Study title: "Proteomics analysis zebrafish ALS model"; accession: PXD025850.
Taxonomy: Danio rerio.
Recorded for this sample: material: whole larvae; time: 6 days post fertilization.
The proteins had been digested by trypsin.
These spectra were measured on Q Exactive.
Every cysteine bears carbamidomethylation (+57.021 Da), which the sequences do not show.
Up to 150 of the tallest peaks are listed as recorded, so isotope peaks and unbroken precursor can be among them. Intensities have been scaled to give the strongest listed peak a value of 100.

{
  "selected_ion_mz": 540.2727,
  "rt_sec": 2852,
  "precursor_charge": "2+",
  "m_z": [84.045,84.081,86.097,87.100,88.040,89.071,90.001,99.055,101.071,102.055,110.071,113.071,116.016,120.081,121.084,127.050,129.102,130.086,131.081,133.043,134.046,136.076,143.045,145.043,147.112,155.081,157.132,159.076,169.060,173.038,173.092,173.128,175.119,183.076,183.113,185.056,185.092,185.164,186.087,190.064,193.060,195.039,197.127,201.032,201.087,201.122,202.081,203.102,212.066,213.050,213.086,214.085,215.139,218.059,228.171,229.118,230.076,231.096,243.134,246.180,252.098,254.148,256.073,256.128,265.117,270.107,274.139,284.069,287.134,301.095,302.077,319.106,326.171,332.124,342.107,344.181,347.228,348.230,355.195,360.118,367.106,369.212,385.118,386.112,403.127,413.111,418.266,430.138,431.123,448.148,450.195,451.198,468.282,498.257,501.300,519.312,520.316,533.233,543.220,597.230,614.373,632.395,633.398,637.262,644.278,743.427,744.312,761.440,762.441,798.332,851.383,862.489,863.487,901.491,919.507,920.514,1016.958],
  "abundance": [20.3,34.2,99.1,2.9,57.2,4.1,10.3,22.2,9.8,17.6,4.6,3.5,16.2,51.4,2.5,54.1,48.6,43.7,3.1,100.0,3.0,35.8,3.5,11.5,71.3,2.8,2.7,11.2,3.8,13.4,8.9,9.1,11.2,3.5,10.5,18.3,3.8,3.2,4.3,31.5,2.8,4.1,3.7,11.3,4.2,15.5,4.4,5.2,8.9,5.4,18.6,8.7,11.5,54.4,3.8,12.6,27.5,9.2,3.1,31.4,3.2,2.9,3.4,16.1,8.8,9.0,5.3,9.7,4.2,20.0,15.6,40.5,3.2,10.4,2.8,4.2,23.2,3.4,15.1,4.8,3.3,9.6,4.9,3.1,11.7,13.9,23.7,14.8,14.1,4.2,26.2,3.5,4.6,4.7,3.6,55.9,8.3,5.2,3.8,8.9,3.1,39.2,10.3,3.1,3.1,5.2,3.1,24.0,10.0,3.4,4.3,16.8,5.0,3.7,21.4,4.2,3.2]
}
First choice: CGTEITATVK
Reliability: 99%
Matched intensity: 61%
Backbone bonds with an ion: 9 of 9
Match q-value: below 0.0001
Order not shown by the fragments: none
Explained peaks: 147.11 y1, 246.18 y2, 347.23 y3, 418.27 y4, 519.31 y5, 632.40 y6, 761.44 y7, 862.49 y8, 919.51 y9, 218.06 b2, 319.11 b3, 448.15 b4, 129.10 y1-H2O, 130.09 y1-NH3, 228.17 y2-H2O, 501.30 y5-H2O, 743.43 y7-H2O, 901.49 y9-H2O, 301.10 b3-H2O, 430.14 b4-H2O, 543.22 b5-H2O, 133.04 a1, 190.06 a2, 131.08 internal GT-CO, 155.08 internal TA-H2O, 159.08 internal GT, 173.09 internal TA, 173.13 internal TV-CO, 183.11 internal TV-H2O, 197.13 internal IT-H2O, 201.12 internal TV, 203.10 internal TE-CO, 213.09 internal TE-H2O, 215.14 internal IT, 231.10 internal TE, 243.13 internal EI, 256.13 internal TAT-H2O, 274.14 internal TAT, 326.17 internal TEI-H2O, 344.18 internal TEI, 84.05 E-H2O immonium, 84.08 K-NH3 immonium, 86.10 L/I immonium, 102.06 E immonium, 87.10 L/I immonium isotope, 134.05 a1 isotope, 348.23 y3 isotope, 520.32 y5 isotope, 633.40 y6 isotope, 762.44 y7 isotope, 863.49 y8 isotope, 920.51 y9 isotope